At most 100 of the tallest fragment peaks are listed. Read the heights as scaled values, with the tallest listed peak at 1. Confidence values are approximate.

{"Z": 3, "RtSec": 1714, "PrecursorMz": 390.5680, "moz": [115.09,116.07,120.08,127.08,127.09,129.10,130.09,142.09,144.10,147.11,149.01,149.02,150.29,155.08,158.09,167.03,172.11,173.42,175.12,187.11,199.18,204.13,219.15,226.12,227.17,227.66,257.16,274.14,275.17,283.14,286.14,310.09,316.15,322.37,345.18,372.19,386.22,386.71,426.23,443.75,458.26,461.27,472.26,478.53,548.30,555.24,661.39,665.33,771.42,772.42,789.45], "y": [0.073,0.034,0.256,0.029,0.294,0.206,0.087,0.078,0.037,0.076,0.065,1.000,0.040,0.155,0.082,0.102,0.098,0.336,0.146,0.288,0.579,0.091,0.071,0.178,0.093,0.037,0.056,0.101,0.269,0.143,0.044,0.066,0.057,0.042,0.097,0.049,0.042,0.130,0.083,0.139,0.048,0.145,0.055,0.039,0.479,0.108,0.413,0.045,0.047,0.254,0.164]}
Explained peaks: 147.11 (y1 +K), 204.13 (y2 +G), 275.17 (y3 +A), 461.27 (y4 +K(+58.01)), 548.30 (y5 +S), 661.39 (y6 +L), 789.45 (y7 +Q), 443.75 (y8 2+ +P), 472.26 (y9 2+ +G), 227.17 (b2 +LL), 129.10 (y1-H2O), 130.09 (y1-NH3), 187.11 (y2-NH3), 257.16 (y3-H2O), 772.42 (y7-NH3), 386.22 (y7-H2O 2+), 386.71 (y7-NH3 2+), 199.18 (a2), 127.09 (int GP-CO), 155.08 (int GP), 226.12 (int PQ), 274.14 (int SK(+58.01)), 283.14 (int GPQ), 345.18 (int SK(+58.01)A), 426.23 (int PQLS), 458.26 (int LSK(+58.01)A)
Proposed peptide: LLGPQLSK(+58.01)AGK [favoured, 75%]
Measured neutral mass: 1168.682 Da

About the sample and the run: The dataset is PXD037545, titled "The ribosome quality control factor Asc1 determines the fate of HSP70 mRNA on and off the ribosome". Organism: Saccharomyces cerevisiae. The study asks how the ribosome quality control factor Asc1 controls the fate of HSP70 mRNA, and which proteins interact with Asc1. FLAG-tagged Asc1 was immunoprecipitated from yeast grown under heat shock or basal conditions and the co-purifying proteins were identified by LC-MS/MS. Only one heat-shock immunoprecipitation run is in this dataset. The sample: strain: BY4741; material: cell lysate; genotype: Asc1-3xFLAG tagged; treatment: heat shock 42°C; time: 1 h; medium: YPD; extract: anti-FLAG immunoprecipitation. The proteins were cleaved with trypsin. These spectra were measured on Orbitrap Fusion.